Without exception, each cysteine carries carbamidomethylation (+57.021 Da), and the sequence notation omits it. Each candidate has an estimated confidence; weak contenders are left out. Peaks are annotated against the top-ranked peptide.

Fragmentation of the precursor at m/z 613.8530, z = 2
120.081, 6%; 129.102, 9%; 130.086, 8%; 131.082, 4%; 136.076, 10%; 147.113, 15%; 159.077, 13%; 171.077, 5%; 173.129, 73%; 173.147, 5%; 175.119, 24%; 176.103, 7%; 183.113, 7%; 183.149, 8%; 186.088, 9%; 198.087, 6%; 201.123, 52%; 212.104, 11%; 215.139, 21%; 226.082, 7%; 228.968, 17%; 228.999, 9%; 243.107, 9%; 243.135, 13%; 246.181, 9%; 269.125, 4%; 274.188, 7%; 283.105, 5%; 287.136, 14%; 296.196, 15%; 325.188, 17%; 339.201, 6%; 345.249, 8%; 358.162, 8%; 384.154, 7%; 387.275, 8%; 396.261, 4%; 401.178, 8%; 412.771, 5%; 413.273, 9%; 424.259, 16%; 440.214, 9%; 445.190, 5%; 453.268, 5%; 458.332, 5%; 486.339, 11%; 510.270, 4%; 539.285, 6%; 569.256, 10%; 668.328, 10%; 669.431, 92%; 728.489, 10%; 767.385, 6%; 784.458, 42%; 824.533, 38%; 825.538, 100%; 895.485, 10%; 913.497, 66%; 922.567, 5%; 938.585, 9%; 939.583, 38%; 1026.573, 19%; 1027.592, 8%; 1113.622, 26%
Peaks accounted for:
m/z 147.11: y1 +K
m/z 246.18: y2 +V
m/z 345.25: y3 +V
m/z 458.33: y4 +L
m/z 669.43: y6 +PN
m/z 784.46: y7 +D
m/z 913.50: y8 +E
m/z 1026.57: y9 +I
m/z 1113.62: y10 +S
m/z 201.12: b2 +LS
m/z 129.10: y1-H2O
m/z 130.09: y1-NH3
m/z 895.49: y8-H2O
m/z 183.11: b2-H2O
m/z 296.20: b3-H2O
m/z 173.13: a2
m/z 212.10: int(PN)
m/z 215.14: int(IE-CO)
m/z 243.14: int(IE)
m/z 325.19: int(PNL)
m/z 358.16: int(IED)
m/z 440.21: int(DPNL)
m/z 445.19: int(SIED)
Proposed sequence: LSIEDPNLVVK [0.99]
Modifications: none | Explained intensity: 52% | Cleavages seen: 9 of 10 | Precursor neutral mass: 1225.691 Da | Stretches of unproven order: P6-N7
Another precursor seems to contribute: TGQNPIQVLVR (2+, m/z 612.85): b2 159.08, y1 175.12, y2 274.19, b3 287.14, b4 401.18, y4 486.34, y7 824.53

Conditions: Sample conditions: organism: Metallosphaera javensis and Candidatus Micrarchaeota ARM-1; material: whole cells; treatment: co-culture with symbiont ARM-1. The protease used was trypsin. Fragment spectra were generated by HCD and measured on Orbitrap Exploris 480.